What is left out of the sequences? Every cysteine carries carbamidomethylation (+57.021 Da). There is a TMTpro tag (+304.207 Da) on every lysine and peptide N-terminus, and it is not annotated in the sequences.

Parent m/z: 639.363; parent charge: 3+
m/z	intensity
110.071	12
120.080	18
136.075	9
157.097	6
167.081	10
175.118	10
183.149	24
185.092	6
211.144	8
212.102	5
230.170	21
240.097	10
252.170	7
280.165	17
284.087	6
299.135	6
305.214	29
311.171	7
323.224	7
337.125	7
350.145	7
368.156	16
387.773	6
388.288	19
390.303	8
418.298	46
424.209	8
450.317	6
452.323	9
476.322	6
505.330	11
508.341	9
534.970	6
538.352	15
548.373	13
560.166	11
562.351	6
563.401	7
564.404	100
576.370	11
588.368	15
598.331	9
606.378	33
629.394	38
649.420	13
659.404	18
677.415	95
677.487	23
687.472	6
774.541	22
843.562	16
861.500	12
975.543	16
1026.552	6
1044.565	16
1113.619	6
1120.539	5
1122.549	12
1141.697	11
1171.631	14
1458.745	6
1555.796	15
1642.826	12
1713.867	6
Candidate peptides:
- LSTAPSNS[Phospho]PILK [0.99]
Mods: phosphorylation on S8; Calculated monoisotopic mass: 1915.0677 Da; Explained intensity: 57%; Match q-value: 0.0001; Organism: Mus musculus; Neutral mass: 1915.067 Da; Order not shown by the fragments: P5-S6, L11-K12
Matched peaks: y2 = 564.404 | b4 = 677.415 | b1 = 418.298 | b3 = 606.378 | cleaved tag = 305.214 | internal PI-CO = 183.149 | y3 = 677.487 | y4 = 774.541 | b4-H2O = 659.404 | y5-H3PO4 = 843.562 | b7 = 975.543 | b8-H3PO4 = 1044.565 | b3-H2O = 588.368 | a4 = 649.420 | b6 = 861.500 | b2 = 505.330 | y8-H3PO4 = 1141.697 | internal PS-H2O = 167.081 | a1 = 390.303 | internal PI = 211.144 | internal PS = 185.092 | internal PS-CO = 157.097 | y4++ = 387.773 | internal PSN = 299.135

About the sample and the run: The specimen is from Mus musculus. The sample: material: chondrocytes; extract: phosphopeptide enriched (Fe-NTA); fraction: 05. The protein sample was treated with trypsin for digestion. The instrument was Orbitrap Fusion Lumos.